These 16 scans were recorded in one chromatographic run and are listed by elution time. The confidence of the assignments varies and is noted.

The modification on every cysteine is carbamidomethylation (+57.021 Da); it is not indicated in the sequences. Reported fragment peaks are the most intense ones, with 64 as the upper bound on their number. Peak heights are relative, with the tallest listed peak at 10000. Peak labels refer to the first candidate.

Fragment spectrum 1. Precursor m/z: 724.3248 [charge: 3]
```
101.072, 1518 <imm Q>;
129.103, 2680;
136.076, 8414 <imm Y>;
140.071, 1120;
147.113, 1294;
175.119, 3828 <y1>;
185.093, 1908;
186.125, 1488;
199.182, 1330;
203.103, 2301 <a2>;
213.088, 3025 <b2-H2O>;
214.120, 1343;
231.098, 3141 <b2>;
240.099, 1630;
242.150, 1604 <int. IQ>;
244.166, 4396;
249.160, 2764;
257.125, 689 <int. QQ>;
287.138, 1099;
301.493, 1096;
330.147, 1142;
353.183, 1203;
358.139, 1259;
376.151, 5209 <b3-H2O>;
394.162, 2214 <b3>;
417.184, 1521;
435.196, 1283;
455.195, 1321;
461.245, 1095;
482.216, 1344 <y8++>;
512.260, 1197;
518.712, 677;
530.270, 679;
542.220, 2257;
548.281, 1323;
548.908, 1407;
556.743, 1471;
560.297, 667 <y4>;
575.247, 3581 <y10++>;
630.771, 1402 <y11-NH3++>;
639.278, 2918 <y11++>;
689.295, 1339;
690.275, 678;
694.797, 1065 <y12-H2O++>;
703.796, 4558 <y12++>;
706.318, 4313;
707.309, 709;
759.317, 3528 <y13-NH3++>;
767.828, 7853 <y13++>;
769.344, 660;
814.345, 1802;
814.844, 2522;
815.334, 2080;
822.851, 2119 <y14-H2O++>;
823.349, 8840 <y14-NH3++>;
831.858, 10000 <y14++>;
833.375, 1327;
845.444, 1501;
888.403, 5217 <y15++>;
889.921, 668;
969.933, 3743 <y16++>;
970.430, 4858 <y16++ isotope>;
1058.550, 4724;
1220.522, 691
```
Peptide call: ETYIQQEQGESSNDRNDR as its M+2 isotope (confidence 0.99)

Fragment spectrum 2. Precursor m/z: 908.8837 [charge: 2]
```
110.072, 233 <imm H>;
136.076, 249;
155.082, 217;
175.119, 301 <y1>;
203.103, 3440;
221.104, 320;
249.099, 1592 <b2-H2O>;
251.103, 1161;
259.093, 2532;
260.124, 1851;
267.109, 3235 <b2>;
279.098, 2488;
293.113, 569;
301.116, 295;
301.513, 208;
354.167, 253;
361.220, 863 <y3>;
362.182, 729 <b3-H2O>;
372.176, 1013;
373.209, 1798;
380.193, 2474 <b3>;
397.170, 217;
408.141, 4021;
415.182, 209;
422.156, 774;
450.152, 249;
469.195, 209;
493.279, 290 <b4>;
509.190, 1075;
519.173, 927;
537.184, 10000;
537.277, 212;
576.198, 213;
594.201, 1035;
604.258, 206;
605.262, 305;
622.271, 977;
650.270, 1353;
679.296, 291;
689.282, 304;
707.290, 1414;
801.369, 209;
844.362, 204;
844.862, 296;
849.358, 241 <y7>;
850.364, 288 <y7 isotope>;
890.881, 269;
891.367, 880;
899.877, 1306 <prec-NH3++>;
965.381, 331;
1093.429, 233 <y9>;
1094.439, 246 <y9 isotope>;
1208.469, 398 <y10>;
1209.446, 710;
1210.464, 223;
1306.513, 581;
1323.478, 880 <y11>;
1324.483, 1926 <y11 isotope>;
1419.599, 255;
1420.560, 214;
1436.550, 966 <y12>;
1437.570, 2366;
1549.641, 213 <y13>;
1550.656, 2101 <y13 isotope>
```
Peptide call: EHLLDDEDEDEDSVR as its M+1 isotope (confidence 0.99)

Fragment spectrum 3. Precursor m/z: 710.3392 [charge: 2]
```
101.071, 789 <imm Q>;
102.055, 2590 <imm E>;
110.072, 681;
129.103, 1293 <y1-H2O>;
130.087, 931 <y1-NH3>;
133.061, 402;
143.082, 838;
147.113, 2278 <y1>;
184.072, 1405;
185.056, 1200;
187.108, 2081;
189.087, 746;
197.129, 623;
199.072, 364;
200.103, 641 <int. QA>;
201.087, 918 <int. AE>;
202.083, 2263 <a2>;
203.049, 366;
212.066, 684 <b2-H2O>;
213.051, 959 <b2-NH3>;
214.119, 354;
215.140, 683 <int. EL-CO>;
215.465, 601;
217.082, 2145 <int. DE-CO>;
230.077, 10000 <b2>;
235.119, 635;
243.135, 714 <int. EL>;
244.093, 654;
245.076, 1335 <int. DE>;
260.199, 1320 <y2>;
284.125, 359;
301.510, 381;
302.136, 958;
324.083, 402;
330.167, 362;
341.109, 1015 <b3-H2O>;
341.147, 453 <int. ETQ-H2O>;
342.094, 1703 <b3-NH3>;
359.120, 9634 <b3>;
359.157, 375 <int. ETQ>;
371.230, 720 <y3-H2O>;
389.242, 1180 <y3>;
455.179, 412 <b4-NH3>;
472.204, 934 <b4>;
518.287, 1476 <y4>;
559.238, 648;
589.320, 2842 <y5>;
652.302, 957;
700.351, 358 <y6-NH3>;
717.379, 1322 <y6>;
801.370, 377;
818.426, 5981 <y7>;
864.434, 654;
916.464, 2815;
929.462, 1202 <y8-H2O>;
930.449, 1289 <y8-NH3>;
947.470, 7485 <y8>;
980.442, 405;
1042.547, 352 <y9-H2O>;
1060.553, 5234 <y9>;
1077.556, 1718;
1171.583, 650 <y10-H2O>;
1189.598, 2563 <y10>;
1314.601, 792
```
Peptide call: NDELETQAEELK as its M+1 isotope (confidence 0.99)

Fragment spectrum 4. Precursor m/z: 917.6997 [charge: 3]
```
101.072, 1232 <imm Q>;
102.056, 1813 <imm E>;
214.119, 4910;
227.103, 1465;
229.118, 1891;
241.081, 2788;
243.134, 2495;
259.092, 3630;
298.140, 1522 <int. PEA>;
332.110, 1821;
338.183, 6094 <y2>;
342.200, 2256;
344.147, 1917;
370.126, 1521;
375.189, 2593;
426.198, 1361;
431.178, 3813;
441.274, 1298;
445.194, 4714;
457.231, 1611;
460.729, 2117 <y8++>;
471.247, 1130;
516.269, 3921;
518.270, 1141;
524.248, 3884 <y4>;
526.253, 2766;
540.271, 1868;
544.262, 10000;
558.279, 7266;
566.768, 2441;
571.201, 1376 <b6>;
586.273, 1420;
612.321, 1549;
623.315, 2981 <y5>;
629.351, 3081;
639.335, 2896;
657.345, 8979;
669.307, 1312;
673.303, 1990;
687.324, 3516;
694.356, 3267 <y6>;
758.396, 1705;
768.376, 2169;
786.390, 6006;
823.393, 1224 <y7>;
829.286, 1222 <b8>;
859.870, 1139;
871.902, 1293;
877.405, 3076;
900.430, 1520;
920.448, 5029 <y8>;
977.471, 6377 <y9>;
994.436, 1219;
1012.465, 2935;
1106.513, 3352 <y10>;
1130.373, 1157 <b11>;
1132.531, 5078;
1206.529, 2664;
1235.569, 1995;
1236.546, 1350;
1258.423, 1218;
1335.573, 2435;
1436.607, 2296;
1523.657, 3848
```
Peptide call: GDGPDEEEDGEQQEEEGPEAVADYR as its M+1 isotope (confidence 0.98)

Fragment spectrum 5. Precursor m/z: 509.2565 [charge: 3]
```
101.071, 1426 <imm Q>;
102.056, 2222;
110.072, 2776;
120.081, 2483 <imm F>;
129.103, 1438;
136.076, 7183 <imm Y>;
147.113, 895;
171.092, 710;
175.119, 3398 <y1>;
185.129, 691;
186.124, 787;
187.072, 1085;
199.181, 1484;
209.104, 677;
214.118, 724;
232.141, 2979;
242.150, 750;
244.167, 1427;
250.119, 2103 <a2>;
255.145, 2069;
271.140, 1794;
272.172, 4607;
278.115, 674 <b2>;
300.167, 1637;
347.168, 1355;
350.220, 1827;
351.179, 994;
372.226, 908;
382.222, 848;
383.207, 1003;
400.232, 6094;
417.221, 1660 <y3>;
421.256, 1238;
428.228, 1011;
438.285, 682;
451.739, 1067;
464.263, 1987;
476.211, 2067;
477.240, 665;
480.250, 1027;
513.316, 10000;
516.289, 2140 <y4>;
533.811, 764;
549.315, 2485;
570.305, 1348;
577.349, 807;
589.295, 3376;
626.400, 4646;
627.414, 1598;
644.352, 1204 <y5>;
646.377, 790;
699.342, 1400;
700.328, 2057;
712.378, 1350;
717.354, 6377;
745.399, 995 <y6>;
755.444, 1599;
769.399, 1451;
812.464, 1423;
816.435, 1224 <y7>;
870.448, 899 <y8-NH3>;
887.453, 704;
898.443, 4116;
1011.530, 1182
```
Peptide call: NYVNFAATQVQNR as its M+1 isotope (confidence 0.95)

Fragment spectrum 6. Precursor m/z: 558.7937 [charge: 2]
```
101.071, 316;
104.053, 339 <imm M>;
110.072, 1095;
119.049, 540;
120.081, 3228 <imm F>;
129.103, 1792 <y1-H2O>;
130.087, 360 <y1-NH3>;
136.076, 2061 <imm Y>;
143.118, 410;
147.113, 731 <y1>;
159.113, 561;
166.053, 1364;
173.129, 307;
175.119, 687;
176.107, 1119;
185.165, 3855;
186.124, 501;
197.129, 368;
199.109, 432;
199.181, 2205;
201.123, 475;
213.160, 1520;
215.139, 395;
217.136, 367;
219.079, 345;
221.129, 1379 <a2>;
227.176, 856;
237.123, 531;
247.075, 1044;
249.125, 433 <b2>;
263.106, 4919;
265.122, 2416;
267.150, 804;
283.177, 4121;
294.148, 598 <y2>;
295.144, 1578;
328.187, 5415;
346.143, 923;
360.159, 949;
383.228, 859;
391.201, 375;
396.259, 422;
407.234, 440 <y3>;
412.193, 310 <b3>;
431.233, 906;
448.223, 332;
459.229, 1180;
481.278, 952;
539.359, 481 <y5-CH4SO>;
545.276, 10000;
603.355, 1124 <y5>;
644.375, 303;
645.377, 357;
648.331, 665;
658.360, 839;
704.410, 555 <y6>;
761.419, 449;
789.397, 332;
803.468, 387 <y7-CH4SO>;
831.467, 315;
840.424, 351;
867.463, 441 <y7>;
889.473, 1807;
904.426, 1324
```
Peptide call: FTYTPVLM(+15.99)K as its M+1 isotope (confidence 0.40); or FTYTPVIM(+15.99)K as its M+1 isotope (confidence 0.40)

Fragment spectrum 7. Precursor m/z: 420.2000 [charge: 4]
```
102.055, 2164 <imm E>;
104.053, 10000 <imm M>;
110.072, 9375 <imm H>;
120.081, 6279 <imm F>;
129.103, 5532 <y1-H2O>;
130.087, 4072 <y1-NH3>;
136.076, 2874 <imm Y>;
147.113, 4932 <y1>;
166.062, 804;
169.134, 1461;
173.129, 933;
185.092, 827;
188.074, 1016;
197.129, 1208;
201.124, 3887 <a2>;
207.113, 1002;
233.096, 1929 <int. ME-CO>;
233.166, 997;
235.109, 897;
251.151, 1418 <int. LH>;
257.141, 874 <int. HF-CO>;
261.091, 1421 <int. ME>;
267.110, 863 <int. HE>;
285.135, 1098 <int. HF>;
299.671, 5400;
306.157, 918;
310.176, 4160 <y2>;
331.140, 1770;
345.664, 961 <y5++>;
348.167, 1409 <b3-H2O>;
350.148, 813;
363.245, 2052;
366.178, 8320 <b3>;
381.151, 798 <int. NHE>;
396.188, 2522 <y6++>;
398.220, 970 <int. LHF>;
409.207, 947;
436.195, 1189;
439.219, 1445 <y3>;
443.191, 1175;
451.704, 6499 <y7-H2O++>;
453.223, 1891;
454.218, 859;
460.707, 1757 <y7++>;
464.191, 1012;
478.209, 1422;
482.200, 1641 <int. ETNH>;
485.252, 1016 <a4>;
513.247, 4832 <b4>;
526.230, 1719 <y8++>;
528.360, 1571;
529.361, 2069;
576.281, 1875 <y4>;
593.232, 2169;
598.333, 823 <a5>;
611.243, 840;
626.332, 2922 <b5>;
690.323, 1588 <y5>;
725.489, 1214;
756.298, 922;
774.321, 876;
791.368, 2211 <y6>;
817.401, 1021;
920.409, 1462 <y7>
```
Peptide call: DLHFLMETNHEYK as its M+1 isotope (confidence 0.99)

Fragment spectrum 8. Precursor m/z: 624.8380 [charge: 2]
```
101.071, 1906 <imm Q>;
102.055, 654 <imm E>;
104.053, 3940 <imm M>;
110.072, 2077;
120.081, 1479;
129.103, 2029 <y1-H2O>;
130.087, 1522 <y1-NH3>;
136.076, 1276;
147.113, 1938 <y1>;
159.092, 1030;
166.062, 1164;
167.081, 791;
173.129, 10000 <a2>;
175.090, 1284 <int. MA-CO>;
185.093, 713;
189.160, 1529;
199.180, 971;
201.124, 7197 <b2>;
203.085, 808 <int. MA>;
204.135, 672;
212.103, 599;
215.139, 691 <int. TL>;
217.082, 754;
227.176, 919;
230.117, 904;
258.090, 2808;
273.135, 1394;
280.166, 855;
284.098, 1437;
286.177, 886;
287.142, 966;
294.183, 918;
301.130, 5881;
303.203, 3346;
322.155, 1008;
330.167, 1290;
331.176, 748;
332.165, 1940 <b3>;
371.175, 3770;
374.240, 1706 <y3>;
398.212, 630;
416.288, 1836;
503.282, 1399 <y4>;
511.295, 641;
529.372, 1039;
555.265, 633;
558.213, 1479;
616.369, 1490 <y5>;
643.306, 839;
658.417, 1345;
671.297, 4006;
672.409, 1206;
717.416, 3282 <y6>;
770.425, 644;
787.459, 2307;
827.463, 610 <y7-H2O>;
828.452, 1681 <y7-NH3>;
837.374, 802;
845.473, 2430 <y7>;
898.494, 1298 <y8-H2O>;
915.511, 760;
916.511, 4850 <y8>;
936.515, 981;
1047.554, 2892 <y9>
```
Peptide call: SLMAQTLENIK as its M+1 isotope (confidence 0.99)

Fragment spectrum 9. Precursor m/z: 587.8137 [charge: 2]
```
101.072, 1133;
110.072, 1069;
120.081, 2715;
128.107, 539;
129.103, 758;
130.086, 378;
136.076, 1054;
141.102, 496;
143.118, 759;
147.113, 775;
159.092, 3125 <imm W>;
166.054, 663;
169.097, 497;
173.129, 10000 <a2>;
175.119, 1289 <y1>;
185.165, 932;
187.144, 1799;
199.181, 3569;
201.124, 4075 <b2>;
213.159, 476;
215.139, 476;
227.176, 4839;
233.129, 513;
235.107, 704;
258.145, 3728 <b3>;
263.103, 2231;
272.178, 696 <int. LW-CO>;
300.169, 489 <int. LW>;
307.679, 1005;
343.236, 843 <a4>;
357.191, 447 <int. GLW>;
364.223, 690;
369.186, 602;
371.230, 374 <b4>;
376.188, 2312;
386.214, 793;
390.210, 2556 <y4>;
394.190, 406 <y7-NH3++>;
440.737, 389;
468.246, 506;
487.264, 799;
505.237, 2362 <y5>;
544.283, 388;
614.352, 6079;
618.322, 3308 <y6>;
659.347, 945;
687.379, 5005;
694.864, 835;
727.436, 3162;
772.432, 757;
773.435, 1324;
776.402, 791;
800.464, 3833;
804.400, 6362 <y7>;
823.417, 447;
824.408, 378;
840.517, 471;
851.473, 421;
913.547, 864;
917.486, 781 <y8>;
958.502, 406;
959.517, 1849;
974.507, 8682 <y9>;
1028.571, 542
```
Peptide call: TVGLWIDAGSR (confidence 0.99)

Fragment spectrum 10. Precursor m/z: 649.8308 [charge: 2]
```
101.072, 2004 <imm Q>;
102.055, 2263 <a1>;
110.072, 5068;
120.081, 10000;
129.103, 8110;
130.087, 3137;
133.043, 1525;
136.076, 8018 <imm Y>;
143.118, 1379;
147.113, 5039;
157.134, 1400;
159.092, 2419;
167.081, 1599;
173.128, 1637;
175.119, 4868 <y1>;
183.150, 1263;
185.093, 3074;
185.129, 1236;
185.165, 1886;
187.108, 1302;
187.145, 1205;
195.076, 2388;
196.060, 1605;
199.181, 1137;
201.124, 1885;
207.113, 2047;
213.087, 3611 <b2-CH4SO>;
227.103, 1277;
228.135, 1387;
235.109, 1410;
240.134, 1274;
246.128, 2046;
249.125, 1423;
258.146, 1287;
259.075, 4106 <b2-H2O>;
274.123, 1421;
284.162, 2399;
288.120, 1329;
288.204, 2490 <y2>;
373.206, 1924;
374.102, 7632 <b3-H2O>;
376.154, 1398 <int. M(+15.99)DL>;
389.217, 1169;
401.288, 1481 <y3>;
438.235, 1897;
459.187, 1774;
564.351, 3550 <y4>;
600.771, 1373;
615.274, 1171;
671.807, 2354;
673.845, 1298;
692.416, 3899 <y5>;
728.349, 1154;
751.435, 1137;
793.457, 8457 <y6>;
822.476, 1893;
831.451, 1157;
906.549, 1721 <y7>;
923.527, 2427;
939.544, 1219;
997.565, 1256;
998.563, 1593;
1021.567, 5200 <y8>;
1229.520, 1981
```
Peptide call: EM(+15.99)DLTQYIIR as its M+1 isotope (confidence 0.99)

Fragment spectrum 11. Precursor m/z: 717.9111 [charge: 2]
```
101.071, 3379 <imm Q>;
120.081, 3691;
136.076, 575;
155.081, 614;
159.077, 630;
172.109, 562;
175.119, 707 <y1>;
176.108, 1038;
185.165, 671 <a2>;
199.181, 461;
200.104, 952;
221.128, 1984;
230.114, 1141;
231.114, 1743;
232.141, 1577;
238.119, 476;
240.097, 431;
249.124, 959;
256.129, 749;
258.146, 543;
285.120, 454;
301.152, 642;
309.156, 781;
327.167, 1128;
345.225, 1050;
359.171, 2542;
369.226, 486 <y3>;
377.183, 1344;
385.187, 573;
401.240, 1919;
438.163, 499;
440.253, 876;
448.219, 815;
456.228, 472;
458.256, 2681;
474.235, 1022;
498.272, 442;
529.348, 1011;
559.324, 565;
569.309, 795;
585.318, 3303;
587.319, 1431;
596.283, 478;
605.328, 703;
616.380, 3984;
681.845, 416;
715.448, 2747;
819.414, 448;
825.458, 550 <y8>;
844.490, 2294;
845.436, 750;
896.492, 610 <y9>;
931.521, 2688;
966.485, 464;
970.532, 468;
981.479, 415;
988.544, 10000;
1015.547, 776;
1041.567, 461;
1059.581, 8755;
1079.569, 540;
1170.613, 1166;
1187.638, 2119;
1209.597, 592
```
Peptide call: VLDPLAQAVASPPR as its M+1 isotope (confidence 0.55)

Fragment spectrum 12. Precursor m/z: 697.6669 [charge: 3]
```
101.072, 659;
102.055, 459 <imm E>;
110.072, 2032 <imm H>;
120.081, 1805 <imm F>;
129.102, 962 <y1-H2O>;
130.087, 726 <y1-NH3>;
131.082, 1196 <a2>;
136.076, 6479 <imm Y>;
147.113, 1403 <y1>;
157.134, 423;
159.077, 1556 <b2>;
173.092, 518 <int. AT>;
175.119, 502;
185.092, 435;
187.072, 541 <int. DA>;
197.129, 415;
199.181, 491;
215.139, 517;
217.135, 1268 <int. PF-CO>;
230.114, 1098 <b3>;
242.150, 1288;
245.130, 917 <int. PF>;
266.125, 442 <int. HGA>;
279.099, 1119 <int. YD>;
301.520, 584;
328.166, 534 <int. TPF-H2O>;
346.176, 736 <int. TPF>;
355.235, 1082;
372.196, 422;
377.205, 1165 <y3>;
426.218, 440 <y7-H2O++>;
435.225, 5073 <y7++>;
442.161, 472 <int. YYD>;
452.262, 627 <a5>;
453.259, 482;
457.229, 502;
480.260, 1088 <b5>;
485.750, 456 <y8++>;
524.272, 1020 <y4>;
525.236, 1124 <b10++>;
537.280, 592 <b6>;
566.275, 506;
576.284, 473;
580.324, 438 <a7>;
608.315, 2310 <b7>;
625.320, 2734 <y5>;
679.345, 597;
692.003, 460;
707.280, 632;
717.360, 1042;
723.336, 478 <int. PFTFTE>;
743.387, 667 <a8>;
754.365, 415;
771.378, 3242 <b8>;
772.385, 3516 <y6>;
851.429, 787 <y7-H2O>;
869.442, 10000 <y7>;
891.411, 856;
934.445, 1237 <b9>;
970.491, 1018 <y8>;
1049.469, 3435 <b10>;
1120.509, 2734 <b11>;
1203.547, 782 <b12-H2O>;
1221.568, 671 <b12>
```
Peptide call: SAALHGAYYDATPFTFTEK as its M+1 isotope (confidence 0.99)

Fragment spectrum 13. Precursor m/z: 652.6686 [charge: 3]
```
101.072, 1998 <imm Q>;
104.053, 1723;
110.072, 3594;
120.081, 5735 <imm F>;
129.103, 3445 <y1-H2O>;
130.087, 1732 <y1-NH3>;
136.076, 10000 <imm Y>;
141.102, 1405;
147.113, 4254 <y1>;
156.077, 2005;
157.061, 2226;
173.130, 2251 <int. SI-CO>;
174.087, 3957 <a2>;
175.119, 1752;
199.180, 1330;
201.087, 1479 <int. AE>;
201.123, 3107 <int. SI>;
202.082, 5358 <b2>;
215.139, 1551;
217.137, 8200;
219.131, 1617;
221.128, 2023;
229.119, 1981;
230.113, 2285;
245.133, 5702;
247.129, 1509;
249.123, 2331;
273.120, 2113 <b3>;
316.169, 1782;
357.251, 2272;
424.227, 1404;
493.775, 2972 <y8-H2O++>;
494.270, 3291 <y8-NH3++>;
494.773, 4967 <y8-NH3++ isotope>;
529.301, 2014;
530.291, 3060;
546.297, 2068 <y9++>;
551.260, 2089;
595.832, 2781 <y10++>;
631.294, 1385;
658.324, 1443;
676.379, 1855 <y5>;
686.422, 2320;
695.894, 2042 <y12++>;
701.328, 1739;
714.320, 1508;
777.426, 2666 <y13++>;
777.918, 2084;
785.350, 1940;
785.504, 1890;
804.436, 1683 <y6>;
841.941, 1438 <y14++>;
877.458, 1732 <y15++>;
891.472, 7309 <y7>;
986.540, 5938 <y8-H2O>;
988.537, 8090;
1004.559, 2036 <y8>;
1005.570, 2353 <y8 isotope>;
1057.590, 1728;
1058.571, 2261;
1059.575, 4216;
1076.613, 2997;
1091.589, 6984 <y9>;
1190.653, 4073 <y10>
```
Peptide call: NSAEYSIVSISQFRPEK as its M+1 isotope (confidence 0.99)

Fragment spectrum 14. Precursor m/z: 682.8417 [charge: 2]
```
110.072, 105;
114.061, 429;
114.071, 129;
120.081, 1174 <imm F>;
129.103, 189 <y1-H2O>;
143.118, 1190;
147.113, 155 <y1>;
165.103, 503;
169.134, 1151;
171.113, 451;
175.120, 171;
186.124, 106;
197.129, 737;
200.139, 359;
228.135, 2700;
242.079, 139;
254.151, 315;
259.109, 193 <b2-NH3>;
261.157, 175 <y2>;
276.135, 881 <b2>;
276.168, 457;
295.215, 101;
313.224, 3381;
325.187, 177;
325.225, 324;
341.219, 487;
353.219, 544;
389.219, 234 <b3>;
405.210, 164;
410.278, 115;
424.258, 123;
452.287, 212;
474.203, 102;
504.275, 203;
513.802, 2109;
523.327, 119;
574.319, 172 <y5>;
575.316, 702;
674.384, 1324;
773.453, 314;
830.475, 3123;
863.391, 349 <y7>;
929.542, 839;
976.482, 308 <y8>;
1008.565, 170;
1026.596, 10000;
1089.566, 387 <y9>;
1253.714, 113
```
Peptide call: FQLLCEALENK (confidence 0.75)

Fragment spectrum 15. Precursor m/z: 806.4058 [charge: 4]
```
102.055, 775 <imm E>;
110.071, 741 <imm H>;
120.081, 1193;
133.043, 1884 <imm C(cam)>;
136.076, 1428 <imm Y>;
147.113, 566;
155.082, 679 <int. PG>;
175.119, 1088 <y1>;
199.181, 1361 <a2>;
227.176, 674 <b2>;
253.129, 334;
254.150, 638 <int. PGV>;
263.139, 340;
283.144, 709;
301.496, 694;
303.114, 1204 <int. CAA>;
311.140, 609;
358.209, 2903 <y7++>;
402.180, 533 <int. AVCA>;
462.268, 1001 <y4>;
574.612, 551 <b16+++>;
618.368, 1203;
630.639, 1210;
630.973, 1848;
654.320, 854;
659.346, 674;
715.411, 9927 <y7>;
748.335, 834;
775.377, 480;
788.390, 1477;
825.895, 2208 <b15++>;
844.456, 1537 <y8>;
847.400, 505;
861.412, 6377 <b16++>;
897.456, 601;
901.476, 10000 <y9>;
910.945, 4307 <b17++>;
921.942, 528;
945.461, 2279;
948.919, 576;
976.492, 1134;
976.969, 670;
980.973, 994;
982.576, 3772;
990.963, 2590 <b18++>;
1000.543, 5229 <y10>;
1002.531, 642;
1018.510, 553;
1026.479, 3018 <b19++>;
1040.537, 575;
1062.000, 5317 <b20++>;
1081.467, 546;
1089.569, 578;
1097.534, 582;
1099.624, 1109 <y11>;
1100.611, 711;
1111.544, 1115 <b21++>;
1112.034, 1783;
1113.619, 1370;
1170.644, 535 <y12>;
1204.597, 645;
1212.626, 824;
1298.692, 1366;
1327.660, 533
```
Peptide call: IITVEDHYHEGGIGEAVCAAVVGEPGVTVSR as its M+1 isotope (confidence 0.90)

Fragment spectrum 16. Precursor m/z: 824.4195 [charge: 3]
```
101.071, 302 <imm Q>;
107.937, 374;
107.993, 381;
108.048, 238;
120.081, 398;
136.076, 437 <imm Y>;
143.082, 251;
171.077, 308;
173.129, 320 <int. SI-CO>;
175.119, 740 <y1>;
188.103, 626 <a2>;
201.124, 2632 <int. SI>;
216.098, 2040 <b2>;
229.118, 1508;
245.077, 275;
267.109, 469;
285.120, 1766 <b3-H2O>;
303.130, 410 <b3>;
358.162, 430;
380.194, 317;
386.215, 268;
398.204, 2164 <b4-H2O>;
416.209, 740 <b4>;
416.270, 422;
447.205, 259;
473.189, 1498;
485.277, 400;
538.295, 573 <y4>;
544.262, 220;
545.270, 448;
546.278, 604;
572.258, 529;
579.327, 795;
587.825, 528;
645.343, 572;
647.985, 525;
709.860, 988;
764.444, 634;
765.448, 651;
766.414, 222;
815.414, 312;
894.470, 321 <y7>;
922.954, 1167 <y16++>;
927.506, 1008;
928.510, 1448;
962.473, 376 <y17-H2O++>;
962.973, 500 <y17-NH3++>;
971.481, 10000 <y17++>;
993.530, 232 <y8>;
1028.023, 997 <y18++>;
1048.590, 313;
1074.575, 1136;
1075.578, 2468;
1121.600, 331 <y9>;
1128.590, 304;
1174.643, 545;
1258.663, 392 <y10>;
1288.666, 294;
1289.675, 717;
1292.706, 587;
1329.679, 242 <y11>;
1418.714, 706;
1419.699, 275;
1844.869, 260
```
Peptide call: NTSIIPPETGMAHQVNLEYLSR as its M+1 isotope (confidence 0.99)

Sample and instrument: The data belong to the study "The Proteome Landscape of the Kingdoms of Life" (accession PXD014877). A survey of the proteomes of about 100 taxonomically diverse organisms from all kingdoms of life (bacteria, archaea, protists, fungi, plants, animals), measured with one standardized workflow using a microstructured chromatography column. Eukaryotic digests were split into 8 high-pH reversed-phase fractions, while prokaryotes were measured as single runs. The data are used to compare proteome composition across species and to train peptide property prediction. Experimental condition: organism: Gallus gallus; fraction: high-pH fraction 7. The digesting enzyme was trypsin. Fragment spectra were generated by HCD and measured on Q Exactive.